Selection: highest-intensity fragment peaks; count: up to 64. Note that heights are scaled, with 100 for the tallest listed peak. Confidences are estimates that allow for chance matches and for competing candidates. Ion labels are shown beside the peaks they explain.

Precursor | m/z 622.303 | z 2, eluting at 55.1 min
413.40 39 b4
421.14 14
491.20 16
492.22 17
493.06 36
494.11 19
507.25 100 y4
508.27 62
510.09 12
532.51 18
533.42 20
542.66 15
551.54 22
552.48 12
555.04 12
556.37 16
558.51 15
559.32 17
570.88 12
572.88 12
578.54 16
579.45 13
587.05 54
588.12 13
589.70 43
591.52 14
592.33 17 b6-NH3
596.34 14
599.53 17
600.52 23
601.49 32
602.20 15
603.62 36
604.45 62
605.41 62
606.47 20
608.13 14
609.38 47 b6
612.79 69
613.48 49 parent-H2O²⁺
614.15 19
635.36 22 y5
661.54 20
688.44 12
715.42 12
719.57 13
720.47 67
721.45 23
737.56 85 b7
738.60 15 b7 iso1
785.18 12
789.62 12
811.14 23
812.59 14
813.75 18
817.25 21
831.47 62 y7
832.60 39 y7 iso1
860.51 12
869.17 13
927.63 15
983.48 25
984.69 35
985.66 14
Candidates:
1. NLNAPVQPFED (prob. 50%)
Precursor neutral mass: 1242.591 Da

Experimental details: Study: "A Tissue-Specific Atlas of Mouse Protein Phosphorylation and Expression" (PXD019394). Source organism: Mus musculus. Tissue protein extracts separated by SDS-PAGE (65 µg), gel slices digested in-gel with trypsin; phosphopeptides enriched by SCX fractionation and IMAC; LC-MS/MS on LTQ-Velos-Orbitrap. Sample details: run type: fraction series; material: brain; extract: whole proteome, in-gel tryptic digest; fraction: 1. enzyme=trypsin. The data were collected using CID fragmentation. Expect fragment mass errors of up to 0.5 m/z.